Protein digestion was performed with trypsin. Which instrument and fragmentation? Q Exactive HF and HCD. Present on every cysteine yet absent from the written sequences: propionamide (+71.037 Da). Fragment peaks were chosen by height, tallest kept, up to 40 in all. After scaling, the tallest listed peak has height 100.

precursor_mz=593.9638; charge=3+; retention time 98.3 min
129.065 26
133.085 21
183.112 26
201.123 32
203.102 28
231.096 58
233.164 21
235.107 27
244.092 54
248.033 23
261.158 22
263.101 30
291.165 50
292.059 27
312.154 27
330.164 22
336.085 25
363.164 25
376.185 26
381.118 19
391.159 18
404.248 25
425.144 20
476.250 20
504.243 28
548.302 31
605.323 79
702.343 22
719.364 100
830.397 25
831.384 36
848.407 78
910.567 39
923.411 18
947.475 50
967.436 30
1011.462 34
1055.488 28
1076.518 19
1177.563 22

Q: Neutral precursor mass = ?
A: From (m/z − 1.00728) × 3 we get 1778.870 Da.

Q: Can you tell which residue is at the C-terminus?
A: Lysine, K.

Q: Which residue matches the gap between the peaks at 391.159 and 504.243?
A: The difference is 113.084, which corresponds to leucine or isoleucine (L/I), residue mass 113.084.

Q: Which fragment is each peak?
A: y(8) 719.364; y(7) 605.323; y(9) 848.407; int. TE 231.096; b(3) 244.092; y(10) 947.475; y(3) 291.165; y(9)-NH3 831.384; int. VT 201.123; y(6) 548.302; int. DF 263.101; b(5) 504.243; int. TE-CO 203.102; int. DF-CO 235.107; int. VTE-H2O 312.154; int. VT-H2O 183.112; b(2) 129.065; int. DFL 376.185; y(4) 404.248; a(4) 363.164; y(9)-H2O 830.397; int. FL 261.158; y(12) 1177.563; y(8)-NH3 702.343; int. VTE 330.164; int. FL-CO 233.164; a(5) 476.250; y(11) 1076.518; b(4) 391.159

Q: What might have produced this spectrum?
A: GADFLVTEVENGGSLGSK
How sure: 0.99

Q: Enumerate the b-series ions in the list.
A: b2, b3, b4 and b5.

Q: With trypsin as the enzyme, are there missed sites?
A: None.